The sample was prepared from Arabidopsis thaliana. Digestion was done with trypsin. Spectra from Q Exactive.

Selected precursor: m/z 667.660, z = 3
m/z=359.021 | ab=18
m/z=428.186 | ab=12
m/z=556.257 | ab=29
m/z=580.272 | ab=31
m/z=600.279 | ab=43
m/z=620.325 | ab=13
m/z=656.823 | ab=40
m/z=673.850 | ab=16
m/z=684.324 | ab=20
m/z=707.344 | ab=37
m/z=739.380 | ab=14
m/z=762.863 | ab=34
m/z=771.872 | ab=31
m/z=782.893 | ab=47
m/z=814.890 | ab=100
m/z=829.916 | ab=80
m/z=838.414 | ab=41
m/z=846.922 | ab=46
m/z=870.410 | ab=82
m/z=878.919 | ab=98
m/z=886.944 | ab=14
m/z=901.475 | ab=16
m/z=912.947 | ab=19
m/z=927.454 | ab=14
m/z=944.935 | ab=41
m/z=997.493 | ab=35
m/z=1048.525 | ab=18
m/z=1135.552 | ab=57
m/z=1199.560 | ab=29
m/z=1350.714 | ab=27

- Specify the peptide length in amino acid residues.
  Its length is 17 residues.

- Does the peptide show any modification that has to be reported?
  Affirmative: oxidation on M16.

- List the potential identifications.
  IMQSQTLSDANKQAYM[Oxidation]R - high

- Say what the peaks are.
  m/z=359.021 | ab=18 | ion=unknown
m/z=428.186 | ab=12 | ion=unknown
m/z=556.257 | ab=29 | ion=y4
m/z=580.272 | ab=31 | ion=unknown
m/z=600.279 | ab=43 | ion=y10(2+)
m/z=620.325 | ab=13 | ion=unknown
m/z=656.823 | ab=40 | ion=y11(2+)
m/z=673.850 | ab=16 | ion=unknown
m/z=684.324 | ab=20 | ion=y5
m/z=707.344 | ab=37 | ion=y12(2+)
m/z=739.380 | ab=14 | ion=unknown
m/z=762.863 | ab=34 | ion=y13-17(2+)
m/z=771.872 | ab=31 | ion=unknown
m/z=782.893 | ab=47 | ion=y14-64(2+)
m/z=814.890 | ab=100 | ion=y14(2+)
m/z=829.916 | ab=80 | ion=unknown
m/z=838.414 | ab=41 | ion=unknown
m/z=846.922 | ab=46 | ion=y15-64(2+)
m/z=870.410 | ab=82 | ion=y15-17(2+)
m/z=878.919 | ab=98 | ion=y15(2+)
m/z=886.944 | ab=14 | ion=unknown
m/z=901.475 | ab=16 | ion=unknown
m/z=912.947 | ab=19 | ion=unknown
m/z=927.454 | ab=14 | ion=unknown
m/z=944.935 | ab=41 | ion=unknown
m/z=997.493 | ab=35 | ion=y8
m/z=1048.525 | ab=18 | ion=y9-64
m/z=1135.552 | ab=57 | ion=y10-64
m/z=1199.560 | ab=29 | ion=y10
m/z=1350.714 | ab=27 | ion=unknown

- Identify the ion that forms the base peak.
  You are looking at y14(2+) at m/z 814.890, which corresponds to the last 14 residues (SQTLSDANKQAYMR), charge 2+.

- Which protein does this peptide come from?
  Endoplasmin homolog (HSP90-7, Q9STX5), residues 687 to 703 (shared; other genes: 2).

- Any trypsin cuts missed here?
  Uncut after K12; total 1.